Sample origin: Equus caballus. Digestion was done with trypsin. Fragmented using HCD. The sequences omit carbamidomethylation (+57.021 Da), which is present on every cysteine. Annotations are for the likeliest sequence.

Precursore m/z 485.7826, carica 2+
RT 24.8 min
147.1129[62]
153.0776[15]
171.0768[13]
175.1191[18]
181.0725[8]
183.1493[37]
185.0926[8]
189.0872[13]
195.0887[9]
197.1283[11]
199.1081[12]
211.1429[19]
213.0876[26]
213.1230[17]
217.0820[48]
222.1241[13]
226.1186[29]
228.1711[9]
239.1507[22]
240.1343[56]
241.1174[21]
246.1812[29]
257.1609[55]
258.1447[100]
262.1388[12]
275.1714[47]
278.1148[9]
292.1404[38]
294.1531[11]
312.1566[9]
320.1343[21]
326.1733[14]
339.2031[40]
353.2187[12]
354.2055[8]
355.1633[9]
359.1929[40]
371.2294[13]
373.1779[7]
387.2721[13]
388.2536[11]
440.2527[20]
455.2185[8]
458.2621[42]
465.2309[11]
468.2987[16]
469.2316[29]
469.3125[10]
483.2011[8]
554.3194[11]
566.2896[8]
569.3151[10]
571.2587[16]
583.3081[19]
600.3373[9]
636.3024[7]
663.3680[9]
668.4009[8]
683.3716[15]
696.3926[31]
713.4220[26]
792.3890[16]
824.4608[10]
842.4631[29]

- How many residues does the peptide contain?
  The peptide is 8 residues long.

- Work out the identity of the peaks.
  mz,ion
147.1129,y1
240.1343,b2-H2O
241.1174,b2-NH3
257.1609,y2-H2O
258.1447,b2
275.1714,y2
326.1733,int(LDP)
339.2031,int(PIQ)
353.2187,b3-H2O
354.2055,b3-NH3
371.2294,b3
388.2536,y3
469.2316,b4-NH3
583.3081,b5
600.3373,y5
668.4009,a6
696.3926,b6
713.4220,y6
842.4631,y7

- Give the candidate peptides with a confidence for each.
  KELDPIQK - 95%

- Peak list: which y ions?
  y1, y2, y3, y5, y6 and y7.

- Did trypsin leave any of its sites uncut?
  1 missed, following K1.